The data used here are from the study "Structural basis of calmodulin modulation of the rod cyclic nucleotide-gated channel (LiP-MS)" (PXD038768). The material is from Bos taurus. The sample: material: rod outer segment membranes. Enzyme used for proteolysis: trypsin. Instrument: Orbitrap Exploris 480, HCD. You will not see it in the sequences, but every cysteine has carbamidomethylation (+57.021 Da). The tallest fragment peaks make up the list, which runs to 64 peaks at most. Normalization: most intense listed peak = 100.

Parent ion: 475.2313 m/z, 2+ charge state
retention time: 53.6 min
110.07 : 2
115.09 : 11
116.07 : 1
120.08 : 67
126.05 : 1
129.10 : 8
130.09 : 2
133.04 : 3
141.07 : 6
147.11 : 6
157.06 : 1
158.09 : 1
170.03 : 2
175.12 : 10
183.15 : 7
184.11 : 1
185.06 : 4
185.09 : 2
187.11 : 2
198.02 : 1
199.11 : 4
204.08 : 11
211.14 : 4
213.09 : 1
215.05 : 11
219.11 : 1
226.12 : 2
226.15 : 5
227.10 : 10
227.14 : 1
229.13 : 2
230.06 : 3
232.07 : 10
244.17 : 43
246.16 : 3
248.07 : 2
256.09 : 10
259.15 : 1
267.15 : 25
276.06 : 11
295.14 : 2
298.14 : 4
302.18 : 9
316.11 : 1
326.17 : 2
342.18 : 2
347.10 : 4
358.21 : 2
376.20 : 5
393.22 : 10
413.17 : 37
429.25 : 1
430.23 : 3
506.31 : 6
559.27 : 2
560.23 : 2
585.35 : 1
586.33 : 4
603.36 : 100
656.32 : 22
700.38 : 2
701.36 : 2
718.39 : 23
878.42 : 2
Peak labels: y1 175.12, y2 246.16, y3 393.22, y4 506.31, y5 603.36, y5++ 302.18, y6 718.39, y7 878.42, b2 232.07, b3 347.10, y1-NH3 158.09, y2-NH3 229.13, y3-NH3 376.20, y5-NH3 586.33, y6-H2O 700.38, y6-NH3 701.36, a2 204.08, PI-CO internal 183.15, DP-CO internal 185.09, PI internal 211.14, DP internal 213.09, FA internal 219.11, CD-CO internal 248.07, CD internal 276.06, DPI internal 326.17, PIF internal 358.21, PIFA internal 429.25, F immonium 120.08, C(cam) immonium 133.04
Top hit: ACDPIFAR (confident, 99%)
Mass error: -0.7 ppm; Protein's organism: Bos taurus